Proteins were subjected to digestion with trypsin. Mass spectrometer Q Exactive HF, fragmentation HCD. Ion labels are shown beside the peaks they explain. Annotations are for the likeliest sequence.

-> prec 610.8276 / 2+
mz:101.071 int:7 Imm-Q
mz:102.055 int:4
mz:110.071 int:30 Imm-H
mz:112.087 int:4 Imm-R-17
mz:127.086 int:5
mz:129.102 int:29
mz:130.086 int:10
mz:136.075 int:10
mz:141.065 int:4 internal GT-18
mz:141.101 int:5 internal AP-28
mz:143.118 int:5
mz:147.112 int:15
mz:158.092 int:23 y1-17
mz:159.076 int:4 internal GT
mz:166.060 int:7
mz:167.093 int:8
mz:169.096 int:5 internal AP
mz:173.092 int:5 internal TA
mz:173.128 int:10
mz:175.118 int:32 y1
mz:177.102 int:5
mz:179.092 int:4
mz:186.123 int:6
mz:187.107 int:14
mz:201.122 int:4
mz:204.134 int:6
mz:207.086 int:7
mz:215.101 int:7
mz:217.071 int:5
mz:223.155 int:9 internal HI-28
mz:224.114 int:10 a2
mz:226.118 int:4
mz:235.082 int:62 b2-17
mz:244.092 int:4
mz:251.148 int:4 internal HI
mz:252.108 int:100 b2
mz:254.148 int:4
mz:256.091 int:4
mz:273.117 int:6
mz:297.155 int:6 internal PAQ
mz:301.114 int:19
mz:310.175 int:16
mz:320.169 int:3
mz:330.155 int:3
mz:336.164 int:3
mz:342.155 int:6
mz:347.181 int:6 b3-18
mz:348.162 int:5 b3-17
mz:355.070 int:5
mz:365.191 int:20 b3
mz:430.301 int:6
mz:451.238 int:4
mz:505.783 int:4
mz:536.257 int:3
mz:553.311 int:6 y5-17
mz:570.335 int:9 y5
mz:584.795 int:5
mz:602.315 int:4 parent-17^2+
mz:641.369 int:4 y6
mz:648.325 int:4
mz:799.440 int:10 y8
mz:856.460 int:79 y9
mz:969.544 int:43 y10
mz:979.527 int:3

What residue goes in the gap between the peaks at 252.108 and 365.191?
The separation is 113.083, consistent with leucine or isoleucine (L/I) at residue mass 113.084.

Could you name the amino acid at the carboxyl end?
Arginine, R.

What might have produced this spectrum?
NHIGGTAPAQVR
Posterior probability: 0.99

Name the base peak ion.
The peak at m/z 252.108 is b2: the first 2 residues (NH), charge 1+.

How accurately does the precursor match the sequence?
The error is -1.2 ppm, given a calculated m/z of 610.8284.